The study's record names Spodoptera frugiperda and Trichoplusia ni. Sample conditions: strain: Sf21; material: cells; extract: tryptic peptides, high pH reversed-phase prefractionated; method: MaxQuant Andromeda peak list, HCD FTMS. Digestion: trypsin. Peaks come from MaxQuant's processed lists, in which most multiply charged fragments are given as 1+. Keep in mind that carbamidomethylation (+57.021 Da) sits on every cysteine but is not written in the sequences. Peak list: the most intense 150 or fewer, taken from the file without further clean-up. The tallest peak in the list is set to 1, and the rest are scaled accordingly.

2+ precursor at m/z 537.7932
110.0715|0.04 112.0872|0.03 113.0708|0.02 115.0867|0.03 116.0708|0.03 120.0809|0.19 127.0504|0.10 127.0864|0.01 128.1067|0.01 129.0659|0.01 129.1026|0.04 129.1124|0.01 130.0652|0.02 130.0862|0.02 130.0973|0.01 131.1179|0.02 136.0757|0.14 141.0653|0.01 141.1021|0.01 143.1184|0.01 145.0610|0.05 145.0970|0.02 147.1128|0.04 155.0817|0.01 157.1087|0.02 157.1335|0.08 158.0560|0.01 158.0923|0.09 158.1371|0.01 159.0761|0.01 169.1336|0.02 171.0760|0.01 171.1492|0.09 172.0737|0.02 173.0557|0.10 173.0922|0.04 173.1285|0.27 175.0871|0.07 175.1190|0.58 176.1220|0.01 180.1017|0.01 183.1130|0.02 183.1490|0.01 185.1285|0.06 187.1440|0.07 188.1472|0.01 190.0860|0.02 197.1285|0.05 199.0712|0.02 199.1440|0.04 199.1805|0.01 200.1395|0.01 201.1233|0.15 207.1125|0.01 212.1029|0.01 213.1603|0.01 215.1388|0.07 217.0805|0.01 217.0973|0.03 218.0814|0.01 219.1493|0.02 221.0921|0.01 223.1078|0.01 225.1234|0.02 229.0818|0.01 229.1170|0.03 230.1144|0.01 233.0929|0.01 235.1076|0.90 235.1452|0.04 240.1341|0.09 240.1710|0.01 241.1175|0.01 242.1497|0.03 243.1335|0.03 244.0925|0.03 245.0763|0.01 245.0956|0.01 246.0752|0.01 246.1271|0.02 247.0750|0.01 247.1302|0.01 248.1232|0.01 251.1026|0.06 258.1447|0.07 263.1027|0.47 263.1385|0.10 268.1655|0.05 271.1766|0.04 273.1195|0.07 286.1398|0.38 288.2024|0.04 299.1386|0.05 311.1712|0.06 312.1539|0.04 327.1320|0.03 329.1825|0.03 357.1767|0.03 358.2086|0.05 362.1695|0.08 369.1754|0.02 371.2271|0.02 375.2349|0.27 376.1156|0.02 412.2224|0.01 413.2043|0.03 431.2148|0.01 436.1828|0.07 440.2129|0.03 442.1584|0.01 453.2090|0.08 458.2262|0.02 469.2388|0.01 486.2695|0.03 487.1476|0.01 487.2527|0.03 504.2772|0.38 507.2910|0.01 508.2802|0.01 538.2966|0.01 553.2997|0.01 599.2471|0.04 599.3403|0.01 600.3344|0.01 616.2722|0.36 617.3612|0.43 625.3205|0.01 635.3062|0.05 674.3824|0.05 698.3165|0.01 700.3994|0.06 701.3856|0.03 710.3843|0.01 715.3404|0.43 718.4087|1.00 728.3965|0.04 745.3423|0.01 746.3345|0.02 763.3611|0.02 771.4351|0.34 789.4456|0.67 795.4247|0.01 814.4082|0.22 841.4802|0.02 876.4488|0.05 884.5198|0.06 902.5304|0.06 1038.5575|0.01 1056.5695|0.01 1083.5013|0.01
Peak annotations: 112.09 (imm. R-17), 129.11 (imm. R), 145.06 (a2), 145.10 (internal-AT-28), 155.08 (internal-AT-18), 157.11 (y1-18), 157.13 (internal-LA-28), 158.09 (y1-17), 158.14 (internal-LA-28 isotope), 173.06 (b2), 173.09 (internal-AT), 173.13 (internal-SL-28), 175.12 (y1), 176.12 (y1 isotope), 183.11 (internal-SL-18), 185.13 (internal-LA), 187.14 (internal-TL-28), 188.15 (internal-TL-28 isotope), 197.13 (internal-TL-18), 199.07 (internal-ES-18), 201.12 (internal-SL), 215.14 (internal-TL), 217.08 (internal-ES), 225.12 (internal-LE-18), 229.12 (internal-DL), 243.13 (internal-LE), 258.14 (a3), 271.18 (y2-17), 286.14 (b3), 288.20 (y2), 329.18 (a4), 357.18 (b4), 358.21 (y3-17), 375.23 (y3), 431.21 (internal-TLES), 440.21 (b5-18), 458.23 (b5), 486.27 (y4-18), 487.25 (y4-17), 504.28 (y4), 553.30 (b6-18), 600.33 (y5-17), 617.36 (y5), 700.40 (y6-18), 701.39 (y6-17), 718.41 (y6), 771.44 (y7-18), 789.45 (y7), 884.52 (y8-18), 902.53 (y8)
Candidate: GDLATLESLR 99%
Formula: C45H79N13O17 | Theoretical neutral mass: 1073.5717 Da | Precursor mass error: +0.1 ppm | Bonds covered: 8 of 9 | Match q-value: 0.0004 | Neutral mass: 1073.572 Da | Residues the ladder does not order: G1-D2